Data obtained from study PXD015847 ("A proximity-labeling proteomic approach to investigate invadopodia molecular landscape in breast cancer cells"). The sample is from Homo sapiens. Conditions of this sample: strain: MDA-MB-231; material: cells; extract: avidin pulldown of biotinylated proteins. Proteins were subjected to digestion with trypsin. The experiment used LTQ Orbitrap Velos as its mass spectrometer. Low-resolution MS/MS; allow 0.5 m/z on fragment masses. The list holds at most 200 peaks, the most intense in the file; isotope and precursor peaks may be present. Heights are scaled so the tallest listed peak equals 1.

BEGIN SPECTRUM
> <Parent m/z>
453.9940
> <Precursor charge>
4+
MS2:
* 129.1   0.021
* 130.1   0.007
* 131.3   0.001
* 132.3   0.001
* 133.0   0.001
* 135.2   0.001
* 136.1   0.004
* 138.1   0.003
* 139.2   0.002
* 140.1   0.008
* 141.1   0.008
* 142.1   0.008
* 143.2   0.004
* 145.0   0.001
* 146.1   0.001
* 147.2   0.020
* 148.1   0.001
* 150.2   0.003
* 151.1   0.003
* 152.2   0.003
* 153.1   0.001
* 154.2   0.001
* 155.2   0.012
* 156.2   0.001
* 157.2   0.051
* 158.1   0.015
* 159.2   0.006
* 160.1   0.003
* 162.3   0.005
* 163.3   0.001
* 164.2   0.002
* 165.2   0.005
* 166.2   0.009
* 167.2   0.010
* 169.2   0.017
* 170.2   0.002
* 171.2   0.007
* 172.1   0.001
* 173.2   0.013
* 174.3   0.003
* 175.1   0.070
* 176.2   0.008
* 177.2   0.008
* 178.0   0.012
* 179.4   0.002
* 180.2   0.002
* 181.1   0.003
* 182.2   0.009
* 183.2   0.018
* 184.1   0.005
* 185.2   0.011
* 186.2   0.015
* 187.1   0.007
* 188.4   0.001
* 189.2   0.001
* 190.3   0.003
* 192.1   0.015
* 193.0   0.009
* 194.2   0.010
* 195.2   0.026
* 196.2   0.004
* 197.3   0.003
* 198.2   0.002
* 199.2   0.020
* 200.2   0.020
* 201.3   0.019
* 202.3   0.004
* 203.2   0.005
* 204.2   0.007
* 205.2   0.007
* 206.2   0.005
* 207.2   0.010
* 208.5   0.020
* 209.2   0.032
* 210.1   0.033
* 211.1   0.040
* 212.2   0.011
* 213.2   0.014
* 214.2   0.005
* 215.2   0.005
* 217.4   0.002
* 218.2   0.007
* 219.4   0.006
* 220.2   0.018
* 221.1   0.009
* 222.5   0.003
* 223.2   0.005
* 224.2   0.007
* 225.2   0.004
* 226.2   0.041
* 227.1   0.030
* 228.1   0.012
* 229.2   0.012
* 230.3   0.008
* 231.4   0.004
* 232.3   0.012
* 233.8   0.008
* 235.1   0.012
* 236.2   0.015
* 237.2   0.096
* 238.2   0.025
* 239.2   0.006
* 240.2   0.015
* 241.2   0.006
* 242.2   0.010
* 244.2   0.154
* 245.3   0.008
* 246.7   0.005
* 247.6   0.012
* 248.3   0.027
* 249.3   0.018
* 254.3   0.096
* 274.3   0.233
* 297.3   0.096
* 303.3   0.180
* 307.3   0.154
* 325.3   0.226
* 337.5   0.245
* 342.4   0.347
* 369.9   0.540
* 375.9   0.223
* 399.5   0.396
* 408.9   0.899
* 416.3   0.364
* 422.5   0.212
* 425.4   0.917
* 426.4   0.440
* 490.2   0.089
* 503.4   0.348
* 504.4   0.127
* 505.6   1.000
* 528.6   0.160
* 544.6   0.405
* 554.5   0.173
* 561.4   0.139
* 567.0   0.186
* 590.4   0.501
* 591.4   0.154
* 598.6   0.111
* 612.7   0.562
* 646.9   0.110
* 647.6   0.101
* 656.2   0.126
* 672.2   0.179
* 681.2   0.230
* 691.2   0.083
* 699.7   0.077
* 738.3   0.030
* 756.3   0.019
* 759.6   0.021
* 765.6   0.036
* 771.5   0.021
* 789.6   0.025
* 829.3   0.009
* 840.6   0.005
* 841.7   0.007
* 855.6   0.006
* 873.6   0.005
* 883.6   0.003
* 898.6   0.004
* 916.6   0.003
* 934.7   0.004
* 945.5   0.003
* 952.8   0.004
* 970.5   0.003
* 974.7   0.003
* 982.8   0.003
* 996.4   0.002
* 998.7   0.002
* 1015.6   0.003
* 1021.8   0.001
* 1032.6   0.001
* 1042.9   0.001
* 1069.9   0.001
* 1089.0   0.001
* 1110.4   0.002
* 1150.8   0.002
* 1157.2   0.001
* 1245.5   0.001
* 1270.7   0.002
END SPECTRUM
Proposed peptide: RPAQPHRPS(fo)PASSLQR
Posterior probability: 80%
Measured neutral mass: 1811.947 Da
Interpreted peaks:
129.1 → a1
157.2 → y1-H2O
175.1 → y1
226.2 → a2
237.2 → b2-NH3
254.3 → b2
297.3 → a3
303.3 → y2
307.3 → b3-H2O
325.3 → b3
408.9 → b11³⁺
416.3 → y3
422.5 → b7²⁺
425.4 → a4
503.4 → y4
504.4 → y4 isotope
528.6 → b9²⁺
590.4 → y5
591.4 → y5 isotope
612.7 → b11²⁺
646.9 → b12-H2O²⁺
656.2 → b12²⁺
681.2 → y12²⁺
699.7 → b13²⁺
771.5 → y14-H2O²⁺